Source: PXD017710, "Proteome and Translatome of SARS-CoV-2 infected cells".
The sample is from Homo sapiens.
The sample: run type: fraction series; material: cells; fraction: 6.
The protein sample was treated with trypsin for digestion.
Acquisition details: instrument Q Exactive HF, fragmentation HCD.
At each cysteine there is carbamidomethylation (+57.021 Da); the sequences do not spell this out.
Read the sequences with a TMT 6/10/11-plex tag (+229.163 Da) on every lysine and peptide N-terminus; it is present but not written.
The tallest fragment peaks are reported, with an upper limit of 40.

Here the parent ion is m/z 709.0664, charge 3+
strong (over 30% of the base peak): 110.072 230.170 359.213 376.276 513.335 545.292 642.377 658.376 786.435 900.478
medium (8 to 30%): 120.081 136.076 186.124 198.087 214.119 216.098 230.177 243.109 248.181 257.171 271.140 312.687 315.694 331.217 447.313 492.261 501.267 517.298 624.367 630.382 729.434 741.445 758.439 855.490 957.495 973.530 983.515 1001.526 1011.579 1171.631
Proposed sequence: EWIQNTLGVNVEHK [99%]
Molecular formula: C90[13C]8H155N23[15N]2O27; Monoisotopic mass: 2124.1733 Da; Precursor mass error: +1.9 ppm; Share of listed intensity explained: 89%; Backbone bonds with an ion: 13 of 13; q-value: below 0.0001; Taxon: Homo sapiens; Order not fixed by the main ion series: none
Marked peaks: 110.072 Imm-H; 186.124 VN-CO internal; 198.087 NT-H2O internal; 214.119 VN internal; 216.098 NT internal; 230.170 cleaved tag; 243.109 QN internal; 257.171 y(2)^2; 271.140 GVN internal; 312.687 y(3)-H2O^2; 331.217 a(1); 359.213 b(1); 376.276 y(1); 513.335 y(2); 517.298 a(2); 545.292 b(2); 624.367 y(3)-H2O; 630.382 a(3); 642.377 y(3); 658.376 b(3); 741.445 y(4); 758.439 a(4); 786.435 b(4); 855.490 y(5); 900.478 b(5); 973.530 a(6); 983.515 b(6)-H2O; 1001.526 b(6); 1011.579 y(7); 1171.631 b(8)